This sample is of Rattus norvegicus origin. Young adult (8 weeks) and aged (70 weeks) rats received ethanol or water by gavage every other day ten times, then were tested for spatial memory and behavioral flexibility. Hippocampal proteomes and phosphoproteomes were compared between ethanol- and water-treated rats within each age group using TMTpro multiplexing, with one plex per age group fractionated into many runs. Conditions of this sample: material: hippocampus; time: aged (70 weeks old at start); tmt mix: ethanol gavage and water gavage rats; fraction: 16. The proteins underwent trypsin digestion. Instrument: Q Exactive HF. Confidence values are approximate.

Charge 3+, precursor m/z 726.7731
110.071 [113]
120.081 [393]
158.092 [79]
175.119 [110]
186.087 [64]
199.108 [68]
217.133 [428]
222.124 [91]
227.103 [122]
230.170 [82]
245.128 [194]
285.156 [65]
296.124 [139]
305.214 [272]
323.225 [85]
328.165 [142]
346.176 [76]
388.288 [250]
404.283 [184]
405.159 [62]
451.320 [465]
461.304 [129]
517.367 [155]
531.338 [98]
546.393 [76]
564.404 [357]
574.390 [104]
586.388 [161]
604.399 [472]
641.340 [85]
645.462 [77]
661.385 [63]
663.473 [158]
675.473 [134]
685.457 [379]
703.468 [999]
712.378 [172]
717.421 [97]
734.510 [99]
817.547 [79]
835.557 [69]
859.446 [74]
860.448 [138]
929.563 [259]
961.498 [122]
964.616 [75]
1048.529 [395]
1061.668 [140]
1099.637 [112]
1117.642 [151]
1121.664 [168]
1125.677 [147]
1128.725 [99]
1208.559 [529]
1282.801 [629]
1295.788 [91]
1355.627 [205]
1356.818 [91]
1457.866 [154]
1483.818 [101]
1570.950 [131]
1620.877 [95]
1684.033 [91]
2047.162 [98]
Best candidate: (tmtpro)-VLSVPESTPFT(-h2o)AVLK(tmtpro)
Confidence: moderate
Peak identities: b4+ (703.468) | b3+ (604.399) | y1+ (451.320) | int(PF-CO) (217.133) | immonium F (120.081) | b4-H2O+ (685.457) | y2+ (564.404) | intact tag (305.214) | b6+ (929.563) | int(PF) (245.128) | b1+ (404.283) | b3-H2O+ (586.388) | y3+ (663.473) | b2+ (517.367) | b8+ (1117.642) | int(PFT(-h2o)) (328.165) | y7+ (1061.668) | a4+ (675.473) | int(PE) (227.103) | b8-H2O+ (1099.637) | y4+ (734.510) | y7++ (531.338) | y5+ (817.547) | y3-H2O+ (645.462) | int(TPF) (346.176) | y2-H2O+ (546.393) | y6+ (964.616) | int(TP) (199.108)